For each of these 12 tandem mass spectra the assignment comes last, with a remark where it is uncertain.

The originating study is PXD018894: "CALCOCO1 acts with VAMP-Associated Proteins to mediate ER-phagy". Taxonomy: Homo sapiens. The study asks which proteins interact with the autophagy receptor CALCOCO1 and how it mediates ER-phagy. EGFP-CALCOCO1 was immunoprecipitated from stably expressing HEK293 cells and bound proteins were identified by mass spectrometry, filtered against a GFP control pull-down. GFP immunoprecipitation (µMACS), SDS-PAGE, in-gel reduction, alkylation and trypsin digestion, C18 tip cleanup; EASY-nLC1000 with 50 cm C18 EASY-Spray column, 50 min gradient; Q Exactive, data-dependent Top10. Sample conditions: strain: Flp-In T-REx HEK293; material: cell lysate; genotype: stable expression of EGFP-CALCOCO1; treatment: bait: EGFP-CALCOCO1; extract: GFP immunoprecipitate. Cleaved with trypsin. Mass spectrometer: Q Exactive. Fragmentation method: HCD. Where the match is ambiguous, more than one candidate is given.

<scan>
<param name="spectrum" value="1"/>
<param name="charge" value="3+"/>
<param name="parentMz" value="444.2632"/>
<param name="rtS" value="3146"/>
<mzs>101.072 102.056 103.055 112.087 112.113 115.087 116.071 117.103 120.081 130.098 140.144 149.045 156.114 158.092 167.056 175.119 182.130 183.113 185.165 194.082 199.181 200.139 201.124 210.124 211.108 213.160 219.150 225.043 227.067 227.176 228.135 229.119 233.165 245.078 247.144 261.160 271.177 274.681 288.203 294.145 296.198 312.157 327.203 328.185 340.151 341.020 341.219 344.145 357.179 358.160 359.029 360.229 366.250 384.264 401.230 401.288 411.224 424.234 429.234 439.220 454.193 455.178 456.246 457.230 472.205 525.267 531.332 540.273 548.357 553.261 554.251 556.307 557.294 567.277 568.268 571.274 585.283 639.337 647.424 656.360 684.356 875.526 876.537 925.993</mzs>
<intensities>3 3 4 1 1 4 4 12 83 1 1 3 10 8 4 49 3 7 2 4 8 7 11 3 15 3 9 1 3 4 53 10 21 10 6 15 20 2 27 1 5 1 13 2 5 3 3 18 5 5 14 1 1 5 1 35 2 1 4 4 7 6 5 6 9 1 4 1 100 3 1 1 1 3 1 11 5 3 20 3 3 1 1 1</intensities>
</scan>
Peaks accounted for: y1 +R = 175.119, y2 +I = 288.203, y3 +L = 401.288, y4 +F = 548.357, y4^2+ = 274.681, y5 +V = 647.424, b2 +VQ = 228.135, b3 +V = 327.203, b4 +E = 456.246, b5 +D = 571.274, b6 +I = 684.356, y1-NH3 = 158.092, y2-NH3 = 271.177, y3-NH3 = 384.264, y4-NH3 = 531.332, b2-H2O = 210.124, b2-NH3 = 211.108, b4-NH3 = 439.220, b5-H2O = 553.261, b5-NH3 = 554.251, a2 = 200.139, a6 = 656.360, int IV-CO = 185.165, int LI-CO = 199.181, int VE-CO = 201.124, int IV = 213.160, int VF-CO = 219.150, int ED-H2O = 227.067, int LI = 227.176, int VE = 229.119, int FL-CO = 233.165, int ED = 245.078, int VF = 247.144, int FL = 261.160, int DIV = 328.185, int EDI-H2O = 340.151, int VED = 344.145, int QVE = 357.179, int EDI = 358.160, int IVF = 360.229, int VEDI = 457.230, int QVED = 472.205, Q immonium = 101.072, E immonium = 102.056, R-NH3 immonium = 112.087, F immonium = 120.081
Call: VQVEDIVFLIR - confident, 99%
Mods: none
Chemical formula: C62H103N15O17
Calculated monoisotopic mass: 1329.7656 Da
Cleavages seen: 9 of 10
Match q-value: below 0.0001

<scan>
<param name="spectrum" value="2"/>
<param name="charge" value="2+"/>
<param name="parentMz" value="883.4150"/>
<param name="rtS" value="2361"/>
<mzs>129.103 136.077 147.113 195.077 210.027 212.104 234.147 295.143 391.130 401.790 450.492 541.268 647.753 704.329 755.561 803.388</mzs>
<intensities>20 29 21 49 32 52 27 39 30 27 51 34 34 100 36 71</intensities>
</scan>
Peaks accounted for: y1 +K = 147.113, y2 +S = 234.147, y5 +SGY = 541.268, y6 +Y = 704.329, y7 +V = 803.388, b2 +NP = 212.104, y1-H2O = 129.103, b2-NH3 = 195.077, b3-H2O = 295.143, int NEM(+15.99) = 391.130, Y immonium = 136.077
Call: NPTFNEM(+15.99)LVYSGYSK - fairly confident, 90%
Mods: oxidation on M7
Chemical formula: C79H116N18O26S
Calculated monoisotopic mass: 1764.8029 Da
Cleavages seen: 6 of 14
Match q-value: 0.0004

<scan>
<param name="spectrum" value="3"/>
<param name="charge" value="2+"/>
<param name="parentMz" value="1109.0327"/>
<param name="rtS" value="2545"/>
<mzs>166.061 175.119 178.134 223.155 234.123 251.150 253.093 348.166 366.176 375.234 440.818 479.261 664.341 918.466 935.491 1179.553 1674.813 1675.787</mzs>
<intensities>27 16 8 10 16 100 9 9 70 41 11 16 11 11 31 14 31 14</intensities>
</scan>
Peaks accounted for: y1 +R = 175.119, y3 +SL = 375.234, y8 = 935.491, y10 +ED = 1179.553, b2 +LH = 251.150, b3 +D = 366.176, b4 +I = 479.261, b6 +NA = 664.341, y8-NH3 = 918.466, y15-CH4SO = 1674.813, b3-H2O = 348.166, a2 = 223.155, int HD = 253.093
Call: LHDINAQM(+15.99)VEDQGFLDSLR - fairly confident, 90%
Mods: oxidation on M8
Chemical formula: C94H149N27O33S
Calculated monoisotopic mass: 2216.0532 Da
Cleavages seen: 8 of 18
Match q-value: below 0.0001

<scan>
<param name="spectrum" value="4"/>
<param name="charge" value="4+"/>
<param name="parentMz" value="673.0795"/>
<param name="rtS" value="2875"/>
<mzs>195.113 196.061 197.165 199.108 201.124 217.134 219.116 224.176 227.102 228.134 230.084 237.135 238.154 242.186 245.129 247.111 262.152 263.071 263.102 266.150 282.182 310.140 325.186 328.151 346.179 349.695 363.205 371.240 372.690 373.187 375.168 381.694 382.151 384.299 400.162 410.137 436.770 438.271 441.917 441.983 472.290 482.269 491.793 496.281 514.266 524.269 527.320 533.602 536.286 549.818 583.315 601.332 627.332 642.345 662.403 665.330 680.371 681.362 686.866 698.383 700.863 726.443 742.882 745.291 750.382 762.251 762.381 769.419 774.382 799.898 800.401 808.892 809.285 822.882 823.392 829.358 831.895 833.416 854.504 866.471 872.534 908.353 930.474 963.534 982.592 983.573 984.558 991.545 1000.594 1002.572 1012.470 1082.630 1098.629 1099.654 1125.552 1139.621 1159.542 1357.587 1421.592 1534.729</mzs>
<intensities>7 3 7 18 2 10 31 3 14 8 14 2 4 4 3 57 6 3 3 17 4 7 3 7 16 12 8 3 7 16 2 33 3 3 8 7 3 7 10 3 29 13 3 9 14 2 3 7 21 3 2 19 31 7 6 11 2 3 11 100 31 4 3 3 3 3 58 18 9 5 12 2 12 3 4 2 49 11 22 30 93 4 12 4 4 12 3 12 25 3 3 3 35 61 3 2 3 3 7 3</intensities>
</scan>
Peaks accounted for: y4 = 536.286, y5 +E = 665.330, y6 +P = 762.381, y6^2+ = 381.694, y7 +A = 833.416, y8 +P = 930.474, y9^2+ +P = 514.266, b2 +KL = 242.186, b5 +GID = 527.320, b6 +D = 642.345, b8 +LV = 854.504, b9^2+ +H = 496.281, b11^2+ +FD = 627.332, b12^2+ +F = 700.863, b13^2+ +M(+15.99) = 774.382, b14^2+ +D = 831.895, y3-CH4SO = 371.240, y4-CH4SO = 472.290, y5-CH4SO = 601.332, y6-CH4SO = 698.383, y6-CH4SO^2+ = 349.695, y6-H2O^2+ = 372.690, y7-CH4SO = 769.419, y8-CH4SO = 866.471, y9-CH4SO^2+ = 482.269, b2-H2O = 224.176, b3-NH3 = 282.182, b14-H2O^2+ = 822.882, int PPA = 266.150, int DPP = 310.140, int PET = 328.151, int PPAP = 363.205, int HFD = 400.162, int DFM(+15.99) = 410.137
Call: KLGIDDLVHFDFM(+15.99)DPPAPETLM(+15.99)R - confident, 99%
Mods: oxidation on M13 and oxidation on M22
Chemical formula: C120H185N29O37S2
Calculated monoisotopic mass: 2688.2928 Da
Cleavages seen: 14 of 22
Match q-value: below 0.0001

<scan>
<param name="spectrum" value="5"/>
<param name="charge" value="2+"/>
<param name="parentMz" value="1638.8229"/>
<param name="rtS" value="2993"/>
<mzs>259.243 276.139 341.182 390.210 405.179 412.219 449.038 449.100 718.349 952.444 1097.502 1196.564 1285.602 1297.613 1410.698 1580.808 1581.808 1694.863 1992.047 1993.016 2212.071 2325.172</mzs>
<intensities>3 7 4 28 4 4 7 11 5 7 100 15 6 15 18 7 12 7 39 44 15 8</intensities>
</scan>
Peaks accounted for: y3 +SQR = 390.210, y9 = 1097.502, y10 +V = 1196.564, y11 +T = 1297.613, y12 +I = 1410.698, y14 +AV = 1580.808, y15 +N = 1694.863, y18 +PVT = 1992.047, y20 +GY = 2212.071, y21 +L = 2325.172, b2 +M(+15.99)K = 276.139, b3 +E = 405.179, b6 +IAE = 718.349, b8 +AY = 952.444, b11 +LGY = 1285.602, b3-CH4SO = 341.182, int PVTN = 412.219, y14 13C = 1581.808
Call: M(+15.99)KEIAEAYLGYPVTNAVITVPAYFNDSQR - fairly confident, 90%
Mods: oxidation on M1
Chemical formula: C148H226N36O46S
Calculated monoisotopic mass: 3275.6173 Da
Cleavages seen: 13 of 28
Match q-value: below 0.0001

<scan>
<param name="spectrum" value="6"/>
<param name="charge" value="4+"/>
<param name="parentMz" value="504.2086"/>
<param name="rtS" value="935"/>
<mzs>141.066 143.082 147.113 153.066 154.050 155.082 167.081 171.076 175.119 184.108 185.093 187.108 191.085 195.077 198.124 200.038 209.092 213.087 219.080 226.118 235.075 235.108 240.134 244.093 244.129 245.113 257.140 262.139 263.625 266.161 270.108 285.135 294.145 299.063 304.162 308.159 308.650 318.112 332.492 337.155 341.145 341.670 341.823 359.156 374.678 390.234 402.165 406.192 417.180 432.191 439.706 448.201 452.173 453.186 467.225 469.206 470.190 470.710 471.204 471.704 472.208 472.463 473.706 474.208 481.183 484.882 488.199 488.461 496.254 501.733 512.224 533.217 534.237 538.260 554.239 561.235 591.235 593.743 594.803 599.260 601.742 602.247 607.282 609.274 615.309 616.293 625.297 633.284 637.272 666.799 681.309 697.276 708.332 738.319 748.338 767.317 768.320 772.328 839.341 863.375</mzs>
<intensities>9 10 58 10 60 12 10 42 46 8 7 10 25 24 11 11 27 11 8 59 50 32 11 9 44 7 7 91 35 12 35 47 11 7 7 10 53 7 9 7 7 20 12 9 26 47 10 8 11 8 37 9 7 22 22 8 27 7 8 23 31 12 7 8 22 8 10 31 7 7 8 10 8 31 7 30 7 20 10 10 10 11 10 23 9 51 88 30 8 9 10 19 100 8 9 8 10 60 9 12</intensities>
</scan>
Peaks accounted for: y1 +K = 147.113, y2 +D = 262.139, y3 +K = 390.234, y6 +DQD = 748.338, y6^2+ = 374.678, y7 +D = 863.375, y7^2+ = 432.191, y12^2+ = 767.317, y14^3+ +DF = 599.260, b2 +M(+15.99)A = 219.080, b4 +DF = 481.183, y2-H2O = 244.129, y2-NH3 = 245.113, y3-NH3^2+ = 187.108, y5-H2O = 615.309, y5-NH3 = 616.293, y5-H2O^2+ = 308.159, y5-NH3^2+ = 308.650, y9-H2O^2+ = 561.235, b2-CH4SO = 155.082, b3-CH4SO = 270.108, b4-CH4SO = 417.180, b5-CH4SO = 554.239, a2 = 191.085, int DKD = 359.156
Call: M(+15.99)ADFHKEEM(+15.99)DDQDKDK - fairly confident, 90%
Mods: oxidation on M1 and oxidation on M9
Chemical formula: C81H124N22O34S2
Calculated monoisotopic mass: 2012.8092 Da
Cleavages seen: 7 of 15
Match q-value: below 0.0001

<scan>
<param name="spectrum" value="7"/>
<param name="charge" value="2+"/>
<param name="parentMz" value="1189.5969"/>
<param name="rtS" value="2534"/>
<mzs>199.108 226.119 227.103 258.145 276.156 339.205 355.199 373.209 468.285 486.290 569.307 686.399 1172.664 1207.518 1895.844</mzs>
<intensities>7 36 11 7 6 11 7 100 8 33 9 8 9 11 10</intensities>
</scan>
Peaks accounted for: y2 +EK = 276.156, y3 +P = 373.209, y4 +L = 486.290, y6 +TV = 686.399, b11 = 1207.518, y2-H2O = 258.145, y3-H2O = 355.199, y4-H2O = 468.285, int TP = 199.108, int PQ = 226.119, int PE = 227.103, int PQL = 339.205
Call: KIEEAM(+15.99)DGSETPQLFTVLPEK - fairly confident, 90%
Mods: oxidation on M6
Chemical formula: C104H168N24O37S
Calculated monoisotopic mass: 2377.1723 Da
Cleavages seen: 5 of 20
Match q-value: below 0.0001

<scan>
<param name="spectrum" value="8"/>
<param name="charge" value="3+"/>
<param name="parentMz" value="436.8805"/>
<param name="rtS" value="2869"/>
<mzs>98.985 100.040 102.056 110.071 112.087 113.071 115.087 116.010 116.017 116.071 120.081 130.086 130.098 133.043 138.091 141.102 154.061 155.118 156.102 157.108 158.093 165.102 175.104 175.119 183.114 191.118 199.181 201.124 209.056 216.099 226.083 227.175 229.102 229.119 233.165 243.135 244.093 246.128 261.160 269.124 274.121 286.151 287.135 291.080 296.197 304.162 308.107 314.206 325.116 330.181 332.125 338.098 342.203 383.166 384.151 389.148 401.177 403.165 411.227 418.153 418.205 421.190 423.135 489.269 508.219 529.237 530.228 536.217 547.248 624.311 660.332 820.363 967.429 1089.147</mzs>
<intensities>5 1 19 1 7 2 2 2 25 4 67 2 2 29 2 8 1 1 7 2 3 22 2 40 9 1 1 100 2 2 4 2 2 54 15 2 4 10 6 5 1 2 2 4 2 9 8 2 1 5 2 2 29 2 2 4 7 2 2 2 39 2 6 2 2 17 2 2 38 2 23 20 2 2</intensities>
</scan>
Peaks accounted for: y1 +R = 175.119, y2 +E = 304.162, y3 +N = 418.205, y4 +E = 547.248, y5 +L = 660.332, y6 +C(+57.02) = 820.363, y7 +F = 967.429, b2 +DL = 229.119, b3 +I = 342.203, b4 +F = 489.269, y1-H2O = 157.108, y1-NH3 = 158.093, y2-H2O = 286.151, y2-NH3 = 287.135, y3-NH3 = 401.177, y4-H2O = 529.237, a2 = 201.124, a3 = 314.206, int LI-CO = 199.181, int EN-CO = 216.099, int EN-H2O = 226.083, int LI = 227.175, int IF-CO = 233.165, int LE = 243.135, int EN = 244.093, int C(+57.02)L-CO = 246.128, int IF = 261.160, int C(+57.02)L = 274.121, int FC(+57.02) = 308.107, int C(+57.02)LE = 403.165, int IFC(+57.02) = 421.190, E immonium = 102.056, R-NH3 immonium = 112.087, F immonium = 120.081, C(cam) immonium = 133.043
Call: DLIFC(+57.02)LENER - confident, 99%
Mods: carbamidomethylation on C5
Chemical formula: C56H89N15O19S
Calculated monoisotopic mass: 1307.6180 Da
Cleavages seen: 8 of 9
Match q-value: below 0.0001

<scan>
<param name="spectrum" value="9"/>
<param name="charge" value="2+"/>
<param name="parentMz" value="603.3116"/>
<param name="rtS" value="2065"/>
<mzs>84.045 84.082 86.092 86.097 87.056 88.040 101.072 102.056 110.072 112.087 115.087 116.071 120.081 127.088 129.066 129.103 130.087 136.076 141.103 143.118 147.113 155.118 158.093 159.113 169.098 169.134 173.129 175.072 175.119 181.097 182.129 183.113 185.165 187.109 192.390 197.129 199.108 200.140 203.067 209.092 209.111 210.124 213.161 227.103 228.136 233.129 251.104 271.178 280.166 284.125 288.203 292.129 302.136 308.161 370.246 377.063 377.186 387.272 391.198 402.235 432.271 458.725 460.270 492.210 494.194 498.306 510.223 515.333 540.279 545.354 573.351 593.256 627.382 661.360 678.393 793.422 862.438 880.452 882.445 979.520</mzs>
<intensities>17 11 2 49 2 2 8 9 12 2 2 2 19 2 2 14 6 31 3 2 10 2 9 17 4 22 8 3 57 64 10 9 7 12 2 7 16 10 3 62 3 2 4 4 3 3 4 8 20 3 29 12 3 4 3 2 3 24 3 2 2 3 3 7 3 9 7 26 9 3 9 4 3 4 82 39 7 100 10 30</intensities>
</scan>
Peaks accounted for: y1 +R = 175.119, y2 +L = 288.203, y3 +V = 387.272, y4 +Q = 515.333, y5 +Y = 678.393, y6 +D = 793.422, y7 +S = 880.452, y8 +V = 979.520, b2 +EP = 227.103, y1-NH3 = 158.093, y2-NH3 = 271.178, y3-NH3 = 370.246, y4-NH3 = 498.306, y5-NH3 = 661.360, y7-H2O = 862.438, b2-H2O = 209.092, b3-H2O = 308.161, b5-H2O = 510.223, a1 = 102.056, a2 = 199.108, int VS-CO = 159.113, int VS-H2O = 169.098, int PV-CO = 169.134, int SD-CO = 175.072, int VL-CO = 185.165, int VS = 187.109, int PV = 197.129, int QV-CO = 200.140, int SD = 203.067, int VL = 213.161, int QV = 228.136, int VSD-H2O = 284.125, int YQ = 292.129, int VSD = 302.136, int YQV = 391.198, E-H2O immonium = 84.045, L/I immonium = 86.097, D immonium = 88.040, Q immonium = 101.072, R-NH3 immonium = 112.087, Y immonium = 136.076
Call: EPVSDYQVLR - confident, 99%
Mods: none
Chemical formula: C53H84N14O18
Calculated monoisotopic mass: 1204.6088 Da
Cleavages seen: 8 of 9
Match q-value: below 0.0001

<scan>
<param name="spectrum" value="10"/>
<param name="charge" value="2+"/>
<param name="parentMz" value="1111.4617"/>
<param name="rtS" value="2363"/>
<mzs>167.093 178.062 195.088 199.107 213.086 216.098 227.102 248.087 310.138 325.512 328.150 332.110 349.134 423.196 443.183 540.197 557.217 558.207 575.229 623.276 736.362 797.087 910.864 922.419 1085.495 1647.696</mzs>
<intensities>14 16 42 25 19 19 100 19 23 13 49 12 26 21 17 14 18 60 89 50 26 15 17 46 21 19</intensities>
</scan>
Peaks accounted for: y2 +ND = 248.087, y3 +T = 349.134, y5 +PE = 575.229, b2 +GH = 195.088, b4 +LD = 423.196, b6 +AE = 623.276, b7 +L = 736.362, b9 +DA = 922.419, b10 +Y = 1085.495, b15 = 1647.696, y3-NH3 = 332.110, y5-H2O = 557.217, y5-NH3 = 558.207, a2 = 167.093, int PE-CO = 199.107, int DP = 213.086, int TN = 216.098, int PE = 227.102, int PET-H2O = 310.138, int PET = 328.150
Call: GHLDAELDAYM(+15.99)AQTDPETND - fairly confident, 90%
Mods: oxidation on M11
Chemical formula: C91H136N24O39S
Calculated monoisotopic mass: 2220.9117 Da
Cleavages seen: 9 of 19
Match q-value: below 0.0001

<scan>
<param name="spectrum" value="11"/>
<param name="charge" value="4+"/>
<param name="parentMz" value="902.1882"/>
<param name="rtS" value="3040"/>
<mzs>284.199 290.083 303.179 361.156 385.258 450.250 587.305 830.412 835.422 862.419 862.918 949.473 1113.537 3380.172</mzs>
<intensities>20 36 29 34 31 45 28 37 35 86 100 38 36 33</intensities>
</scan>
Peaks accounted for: y3 +AGR = 303.179, y4 +F = 450.250, y5 +H = 587.305, y7 +TF = 835.422, y8 +N = 949.473, y15^2+ = 862.419, b3 +SLC(+57.02) = 361.156, b11 = 1113.537, int GLL = 284.199, int C(+57.02)E = 290.083, y15^2+ 13C = 862.918
Call: SLC(+57.02)EPGEAVGLLAAQSIGEPSTQM(+15.99)TLNTFHFAGR - tentative, 60%

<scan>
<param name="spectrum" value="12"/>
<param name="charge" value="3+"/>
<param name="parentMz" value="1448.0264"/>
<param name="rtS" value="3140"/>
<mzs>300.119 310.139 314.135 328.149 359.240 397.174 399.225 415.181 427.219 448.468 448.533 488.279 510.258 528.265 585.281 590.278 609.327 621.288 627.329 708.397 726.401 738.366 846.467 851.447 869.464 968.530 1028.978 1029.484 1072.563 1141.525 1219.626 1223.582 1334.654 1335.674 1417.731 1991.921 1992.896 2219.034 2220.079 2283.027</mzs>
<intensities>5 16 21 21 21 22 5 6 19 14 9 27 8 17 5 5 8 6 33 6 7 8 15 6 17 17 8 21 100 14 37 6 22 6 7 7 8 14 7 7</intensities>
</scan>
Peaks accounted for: y3 +ALR = 359.240, y4 +E = 488.279, y8 = 846.467, y10 +PE = 1072.563, y11 +F = 1219.626, y12 +D = 1334.654, y21^2+ = 1141.525, b8 = 869.464, b9 +V = 968.530, y10-NH3^2+ = 528.265, y37-H2O^2+ = 1991.921, b7-H2O = 738.366, b8-H2O = 851.447, int ETP-H2O = 310.139, int EPS = 314.135, int ETP = 328.149, int PSET = 415.181, int LEPS = 427.219, int PTEVY = 590.278
Call: VLEPSETLVVSSETPTEVYPEPSTSTTM(+15.99)DFPESSAIEALR - tentative, 60%